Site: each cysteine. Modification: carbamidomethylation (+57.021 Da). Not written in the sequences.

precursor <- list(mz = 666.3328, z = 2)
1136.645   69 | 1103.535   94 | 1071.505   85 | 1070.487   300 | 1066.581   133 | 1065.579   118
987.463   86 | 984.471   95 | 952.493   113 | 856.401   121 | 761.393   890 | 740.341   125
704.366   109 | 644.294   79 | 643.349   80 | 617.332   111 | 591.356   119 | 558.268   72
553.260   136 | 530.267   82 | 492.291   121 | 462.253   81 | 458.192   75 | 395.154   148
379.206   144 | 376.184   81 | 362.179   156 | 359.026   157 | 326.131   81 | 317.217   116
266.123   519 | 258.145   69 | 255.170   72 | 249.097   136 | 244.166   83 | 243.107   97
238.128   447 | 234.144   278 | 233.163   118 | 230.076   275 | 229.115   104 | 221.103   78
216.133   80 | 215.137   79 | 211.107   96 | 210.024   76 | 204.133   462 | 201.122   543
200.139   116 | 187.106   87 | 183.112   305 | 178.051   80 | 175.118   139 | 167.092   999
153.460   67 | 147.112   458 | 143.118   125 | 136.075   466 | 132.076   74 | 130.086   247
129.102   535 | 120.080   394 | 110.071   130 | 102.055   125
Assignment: EVDNIGSGGWIGK - 99%
PTMs: none | Calculated monoisotopic mass: 1330.6517 Da | Intensity explained: 36% | Species: Dictyostelium discoideum | Order taken from the database: E1-V2, D3-N4, G8-W10
Peak annotations: a1 = 102.055; y1-H2O = 129.102; y1-NH3 = 130.086; y1 = 147.112; y2-NH3 = 187.106; a2 = 201.122; y2 = 204.133; b2-H2O = 211.107; b2 = 229.115; internal IGS = 258.145; y3 = 317.217; b3-H2O = 326.131; b4 = 458.192; b5-H2O = 553.260; y6 = 617.332; y7 = 704.366; y8 = 761.393; y11 = 1103.535

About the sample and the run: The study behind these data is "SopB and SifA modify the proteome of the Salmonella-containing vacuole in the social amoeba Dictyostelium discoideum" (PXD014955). The study covers Dictyostelium discoideum and Salmonella enterica subsp. enterica serovar Typhimurium str. 14028S. Sample conditions: fraction: gel slice 2. The sample was digested using trypsin. MS/MS on Q Exactive, fragmentation by HCD.